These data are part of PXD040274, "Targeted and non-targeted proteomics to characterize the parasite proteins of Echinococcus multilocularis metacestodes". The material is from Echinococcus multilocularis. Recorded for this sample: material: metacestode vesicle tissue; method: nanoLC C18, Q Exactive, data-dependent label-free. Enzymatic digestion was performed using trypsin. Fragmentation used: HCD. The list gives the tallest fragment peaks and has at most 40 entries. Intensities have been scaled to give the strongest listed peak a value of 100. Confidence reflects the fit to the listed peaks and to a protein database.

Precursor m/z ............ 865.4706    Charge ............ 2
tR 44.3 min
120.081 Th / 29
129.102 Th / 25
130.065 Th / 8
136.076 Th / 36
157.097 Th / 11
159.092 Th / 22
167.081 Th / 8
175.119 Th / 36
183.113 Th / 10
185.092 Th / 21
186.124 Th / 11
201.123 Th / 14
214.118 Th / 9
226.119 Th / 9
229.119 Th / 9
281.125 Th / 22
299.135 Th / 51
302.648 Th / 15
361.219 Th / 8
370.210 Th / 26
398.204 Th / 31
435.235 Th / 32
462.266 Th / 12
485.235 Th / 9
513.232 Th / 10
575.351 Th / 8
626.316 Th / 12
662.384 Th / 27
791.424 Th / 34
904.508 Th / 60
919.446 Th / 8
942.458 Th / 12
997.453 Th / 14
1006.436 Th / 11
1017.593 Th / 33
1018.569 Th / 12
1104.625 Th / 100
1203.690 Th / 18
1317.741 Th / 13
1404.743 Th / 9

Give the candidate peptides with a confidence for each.
LDPSNVSILESLTSVR
Reliability: confident, 99%

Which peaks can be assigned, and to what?
internal PS-CO	157.10
internal PS-H2O	167.08
y(1)	175.12
internal PS	185.09
internal NV-CO	186.12
a(2)	201.12
internal NV	214.12
b(2)	229.12
internal PSN-H2O	281.13
internal PSN	299.14
y(3)	361.22
internal PSNV	398.20
y(4)	462.27
internal PSNVS	485.24
y(5)	575.35
b(6)	626.32
y(6)	662.38
y(7)	791.42
y(8)	904.51
y(9)	1017.59
y(10)	1104.63
y(11)	1203.69
y(12)	1317.74

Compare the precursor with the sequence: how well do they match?
Theory gives m/z 865.4702; the error is then +0.5 ppm.

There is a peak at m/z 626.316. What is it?
You are looking at b(6) at m/z 626.316, which corresponds to the first 6 residues (LDPSNV), charge 1+.

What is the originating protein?
Stress-induced-phosphoprotein 1 (EmuJ_000264900, A0A087W2F4), residues 143 to 158.